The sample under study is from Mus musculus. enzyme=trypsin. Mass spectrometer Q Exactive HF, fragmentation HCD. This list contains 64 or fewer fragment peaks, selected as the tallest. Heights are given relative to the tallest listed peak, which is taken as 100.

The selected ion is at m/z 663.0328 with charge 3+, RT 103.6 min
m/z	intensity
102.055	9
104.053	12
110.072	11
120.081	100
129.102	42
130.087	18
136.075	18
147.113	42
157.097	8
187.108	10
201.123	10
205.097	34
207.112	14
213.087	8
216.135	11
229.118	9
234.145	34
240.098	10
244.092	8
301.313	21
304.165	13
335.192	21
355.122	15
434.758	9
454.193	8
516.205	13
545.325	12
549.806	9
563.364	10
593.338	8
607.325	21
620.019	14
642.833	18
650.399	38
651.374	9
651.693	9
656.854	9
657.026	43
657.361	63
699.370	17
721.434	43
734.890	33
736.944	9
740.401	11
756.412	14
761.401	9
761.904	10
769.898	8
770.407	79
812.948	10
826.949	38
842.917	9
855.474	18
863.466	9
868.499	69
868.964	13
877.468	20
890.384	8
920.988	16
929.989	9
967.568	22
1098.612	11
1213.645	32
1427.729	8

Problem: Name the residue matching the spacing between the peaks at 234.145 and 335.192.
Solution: The match is threonine (T): gap 101.047, residue mass 101.048.

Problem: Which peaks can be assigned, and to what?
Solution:
* 147.113 = y1
* 234.145 = y2
* 335.192 = y3
* 620.019 = y17^3
* 516.205 = b4
* 642.833 = b11^2
* 699.370 = b12^2
* 734.890 = b13^2
* 770.407 = b14^2
* 826.949 = b15^2
* 877.468 = b16^2
* 920.988 = b17^2
* 129.102 = y1-H2O
* 130.087 = y1-NH3
* 216.135 = y2-H2O
* 761.401 = b14-H2O^2
* 868.964 = b16-NH3^2
* 102.055 = a1
* 657.026 = p-H2O^3
* 657.361 = p-NH3^3
* 761.904 = b14-H2O^2 iso1

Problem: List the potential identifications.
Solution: ERDDILRSLGEIAALTSK 0.99
Probably co-isolated: FGVEQDVDMVFASFIRK (3+, m/z 663.34): b2 205.097, b3 304.165, y4 563.364, y5 650.399, y6 721.434, y7 868.499, b8 890.384, y8 967.568, y9 1098.612, y10 1213.645, y12 1427.729